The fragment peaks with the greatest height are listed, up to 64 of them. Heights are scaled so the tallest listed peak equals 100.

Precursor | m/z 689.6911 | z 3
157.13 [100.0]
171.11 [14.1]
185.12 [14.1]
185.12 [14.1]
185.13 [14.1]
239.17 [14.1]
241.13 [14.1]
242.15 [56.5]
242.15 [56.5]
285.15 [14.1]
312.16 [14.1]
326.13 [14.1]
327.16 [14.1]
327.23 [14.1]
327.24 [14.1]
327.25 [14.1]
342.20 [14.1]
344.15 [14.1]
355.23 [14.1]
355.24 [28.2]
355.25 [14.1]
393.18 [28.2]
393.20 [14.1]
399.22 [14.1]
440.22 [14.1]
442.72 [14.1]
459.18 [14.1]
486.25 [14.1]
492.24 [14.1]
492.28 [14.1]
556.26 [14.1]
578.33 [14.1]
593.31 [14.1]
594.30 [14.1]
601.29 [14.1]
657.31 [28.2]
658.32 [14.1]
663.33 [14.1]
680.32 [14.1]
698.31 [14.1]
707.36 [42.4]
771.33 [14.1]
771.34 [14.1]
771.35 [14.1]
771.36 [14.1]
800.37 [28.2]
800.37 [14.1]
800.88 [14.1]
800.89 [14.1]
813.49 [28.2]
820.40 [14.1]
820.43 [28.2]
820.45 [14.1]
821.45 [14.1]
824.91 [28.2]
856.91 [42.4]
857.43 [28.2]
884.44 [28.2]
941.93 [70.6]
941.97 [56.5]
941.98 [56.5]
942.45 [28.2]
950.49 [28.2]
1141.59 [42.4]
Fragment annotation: b3 242.15 | y16++ 941.97 | y14++ 856.91 | b4 355.24 | y5 657.31 | y7-CH4SO 820.43 | y7 884.44 | b2 185.13 | a4 327.24 | y3 393.20 | y7++ 442.72 | y4 556.26 | y5-CH4SO 593.31 | y6 771.34 | y13++ 800.37
Interpretation: AIGLLDDLDKELNTYAM[+15.9949]R, probability 0.99
Formula: C89H147N23O31S | Theoretical neutral mass: 2066.0354 Da | Precursor error: +7.8 ppm | Intensity explained: 26% | Cleavages seen: 9 of 17 | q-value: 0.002 | Protein: Nop domain-containing protein (CHLRE_10g441400v5, A0A2K3DAI9) | Protein positions: 164-181 | Taxon: Chlamydomonas reinhardtii | Order not fixed by the main ion series: A1-I2, D6-E11, A16-R18

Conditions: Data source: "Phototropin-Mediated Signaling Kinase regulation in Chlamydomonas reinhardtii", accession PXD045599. Taxon: Chlamydomonas reinhardtii. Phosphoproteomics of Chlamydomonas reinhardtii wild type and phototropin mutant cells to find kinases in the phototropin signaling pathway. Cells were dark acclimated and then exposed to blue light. The digest was prepared with trypsin. MS instrument: TripleTOF 5600.